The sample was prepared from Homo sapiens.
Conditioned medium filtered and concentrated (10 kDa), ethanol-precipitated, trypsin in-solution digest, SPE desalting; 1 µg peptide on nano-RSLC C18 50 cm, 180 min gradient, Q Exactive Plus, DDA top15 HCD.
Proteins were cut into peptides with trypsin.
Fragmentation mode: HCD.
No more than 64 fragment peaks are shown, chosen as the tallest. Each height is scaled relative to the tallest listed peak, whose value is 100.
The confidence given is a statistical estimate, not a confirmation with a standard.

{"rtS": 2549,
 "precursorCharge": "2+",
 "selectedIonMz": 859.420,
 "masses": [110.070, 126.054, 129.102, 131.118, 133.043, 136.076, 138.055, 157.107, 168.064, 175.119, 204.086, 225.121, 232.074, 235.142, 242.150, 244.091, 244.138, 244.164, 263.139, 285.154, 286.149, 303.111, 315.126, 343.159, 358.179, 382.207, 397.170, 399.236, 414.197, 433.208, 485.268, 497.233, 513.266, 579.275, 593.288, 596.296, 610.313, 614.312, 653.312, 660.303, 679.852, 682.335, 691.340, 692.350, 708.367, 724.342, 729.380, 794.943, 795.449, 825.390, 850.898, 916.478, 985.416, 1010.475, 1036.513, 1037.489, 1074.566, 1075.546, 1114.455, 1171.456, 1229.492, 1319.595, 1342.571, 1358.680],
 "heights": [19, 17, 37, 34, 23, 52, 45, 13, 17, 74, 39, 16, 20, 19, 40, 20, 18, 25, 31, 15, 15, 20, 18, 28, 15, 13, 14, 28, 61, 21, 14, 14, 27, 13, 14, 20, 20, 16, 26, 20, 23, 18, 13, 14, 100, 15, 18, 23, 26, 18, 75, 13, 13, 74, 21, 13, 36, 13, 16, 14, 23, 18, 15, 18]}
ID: RELPPDQAEYC(cam)IAR
Confidence: fairly confident, 90%
Mods: carbamidomethylation on C11
Formula: C73H116N22O24S
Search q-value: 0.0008
Ions assigned: 133.04: immonium C(cam), 136.08: immonium Y, 157.11: y(1)-H2O, 175.12: y(1), 286.15: b(2), 382.21: b(3)-NH3, 399.24: b(3), 497.23: y(8)-NH3²⁺, 660.30: y(11)²⁺, 682.34: y(5), 691.34: b(6)-NH3, 708.37: b(6), 850.90: prec-NH3²⁺, 1010.48: y(8), 1036.51: b(9), 1319.60: y(11), 1342.57: b(11)-NH3